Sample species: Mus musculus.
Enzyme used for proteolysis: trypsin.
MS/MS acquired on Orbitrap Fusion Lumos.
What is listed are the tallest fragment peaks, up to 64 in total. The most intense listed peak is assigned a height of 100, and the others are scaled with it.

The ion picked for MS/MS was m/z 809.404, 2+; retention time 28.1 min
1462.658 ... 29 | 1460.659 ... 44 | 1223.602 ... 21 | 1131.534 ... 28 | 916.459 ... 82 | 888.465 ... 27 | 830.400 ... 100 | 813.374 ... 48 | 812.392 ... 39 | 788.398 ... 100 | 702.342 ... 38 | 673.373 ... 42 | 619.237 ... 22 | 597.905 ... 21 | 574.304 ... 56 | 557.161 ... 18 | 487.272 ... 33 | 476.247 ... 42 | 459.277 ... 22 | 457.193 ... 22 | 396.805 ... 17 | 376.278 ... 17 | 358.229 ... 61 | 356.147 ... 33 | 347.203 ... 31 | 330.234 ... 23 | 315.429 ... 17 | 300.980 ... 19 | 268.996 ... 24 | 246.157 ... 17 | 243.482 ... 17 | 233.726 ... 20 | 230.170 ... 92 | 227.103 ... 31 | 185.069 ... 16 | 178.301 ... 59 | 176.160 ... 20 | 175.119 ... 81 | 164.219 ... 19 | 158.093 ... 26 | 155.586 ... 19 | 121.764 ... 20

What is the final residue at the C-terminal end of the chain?
R, arginine.

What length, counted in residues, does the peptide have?
It contains 12 residues.

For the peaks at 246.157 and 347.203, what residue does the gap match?
Observed 101.046, residue mass 101.048, matched to threonine (T).

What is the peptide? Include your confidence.
[TMT6plex]-QESVDQPEETAR
P(correct): 99%

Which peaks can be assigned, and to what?
158.09: y1-NH3; 175.12: y1; 227.10: int(PE); 230.17: intact tag; 246.16: y2; 330.23: a1; 347.20: y3; 356.15: int(PEE); 358.23: b1; 457.19: int(PEET); 459.28: a2; 476.25: y4; 487.27: b2; 574.30: b3; 673.37: b4; 702.34: y6; 788.40: b5; 812.39: y7-H2O; 813.37: y7-NH3; 830.40: y7; 888.47: a6; 916.46: b6; 1131.53: y10

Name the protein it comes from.
Spectrin beta chain (Sptbn4, Q8VIE5), residues 2248 to 2259.

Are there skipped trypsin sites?
Missed cleavages: none.

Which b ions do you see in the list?
b1, b2, b3, b4, b5 and b6.